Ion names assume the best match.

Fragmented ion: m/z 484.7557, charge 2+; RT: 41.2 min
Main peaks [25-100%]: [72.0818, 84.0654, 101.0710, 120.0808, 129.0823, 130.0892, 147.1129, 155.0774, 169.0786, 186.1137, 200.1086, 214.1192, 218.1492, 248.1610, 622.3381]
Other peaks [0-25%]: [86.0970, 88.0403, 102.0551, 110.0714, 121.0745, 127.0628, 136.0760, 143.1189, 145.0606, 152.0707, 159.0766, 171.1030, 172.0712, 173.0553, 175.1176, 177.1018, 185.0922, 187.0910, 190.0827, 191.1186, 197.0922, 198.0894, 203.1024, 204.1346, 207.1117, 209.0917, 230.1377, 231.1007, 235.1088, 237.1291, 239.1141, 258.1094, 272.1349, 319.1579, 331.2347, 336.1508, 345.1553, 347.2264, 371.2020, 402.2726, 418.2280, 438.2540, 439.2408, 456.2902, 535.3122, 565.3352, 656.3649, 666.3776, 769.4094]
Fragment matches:
  147.1129 y1
  248.1610 y2
  347.2264 y3
  535.3122 y5
  622.3381 y6
  769.4094 y7
  101.0710 a2
  72.0818 immonium V
  120.0808 immonium F
Top candidate: AGAFSSTVTK
Confidence: 0.99
Mods: none
Precursor error: -0.6 ppm
Share of listed intensity explained: 30%
Cleavages seen: 6 of 9
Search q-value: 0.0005
From protein: Helicase (SP_0564, A0A0H2UNZ4)
Taxon: Streptococcus pneumoniae
Measured neutral mass: 967.497 Da

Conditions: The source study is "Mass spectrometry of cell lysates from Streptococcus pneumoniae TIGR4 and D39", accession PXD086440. Species listed for the study: Streptococcus pneumoniae TIGR4 and Streptococcus pneumoniae D39. Cell lysates of Streptococcus pneumoniae strains TIGR4, a TIGR4 prp deletion mutant and D39 were fractionated by size-exclusion chromatography to identify an unknown protease. Protein bands from SDS-PAGE of the collected fractions were excised and identified by LC-MS/MS. Filtered lysates separated on Superdex 75 SEC; fractions 4-5 concentrated (10 kDa cutoff), run on 12% SDS-PAGE, Coomassie-stained bands excised and trypsin-digested; LC-MS/MS on Q Exactive HF. Experimental condition: strain: TIGR4; genotype: wild type; material: cell lysate; extract: size-exclusion fractions 4-5, >10 kDa, SDS-PAGE band. Peptides were produced with trypsin as the protease. MS/MS acquired on Q Exactive HF.